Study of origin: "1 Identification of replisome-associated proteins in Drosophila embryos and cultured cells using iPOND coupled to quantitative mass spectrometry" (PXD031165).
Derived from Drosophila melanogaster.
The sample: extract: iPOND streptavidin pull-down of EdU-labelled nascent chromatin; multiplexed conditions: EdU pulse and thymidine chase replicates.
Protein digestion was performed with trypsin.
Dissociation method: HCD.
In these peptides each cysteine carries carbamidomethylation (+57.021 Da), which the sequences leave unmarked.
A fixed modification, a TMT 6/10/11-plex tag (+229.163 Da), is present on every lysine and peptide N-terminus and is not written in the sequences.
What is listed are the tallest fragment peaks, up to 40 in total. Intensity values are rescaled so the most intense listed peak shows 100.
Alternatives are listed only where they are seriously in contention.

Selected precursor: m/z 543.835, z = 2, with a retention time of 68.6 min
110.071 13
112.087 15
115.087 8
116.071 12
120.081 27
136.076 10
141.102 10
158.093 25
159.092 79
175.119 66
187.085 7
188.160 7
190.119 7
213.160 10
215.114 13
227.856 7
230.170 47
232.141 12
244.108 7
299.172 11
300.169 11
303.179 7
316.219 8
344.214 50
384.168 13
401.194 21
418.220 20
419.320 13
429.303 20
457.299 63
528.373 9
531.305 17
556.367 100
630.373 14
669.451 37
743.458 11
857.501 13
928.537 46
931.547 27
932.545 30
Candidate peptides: {"NLVIWGR": "very high, 99%"}
Modified residues: only the fixed ones
Calculated mass: 1085.6549 Da
Backbone bonds with an ion: 6 of 6
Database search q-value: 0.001
Taxon: Drosophila melanogaster
Neutral mass: 1085.655 Da
Stretches of unproven order: none
Marked peaks: 556.37 b_3; 159.09 immonium W; 175.12 y_1; 457.30 b_2; 344.21 b_1; 230.17 cleaved tag; 669.45 b_4; 158.09 y_1-17; 401.19 y_3-17; 429.30 a_2; 418.22 y_3; 531.31 y_4; 112.09 immonium R-17; 630.37 y_5; 215.11 y_2-17; 232.14 y_2; 300.17 internal IW; 743.46 y_6; 213.16 internal LV; 528.37 a_3; 316.22 a_1; 244.11 internal WG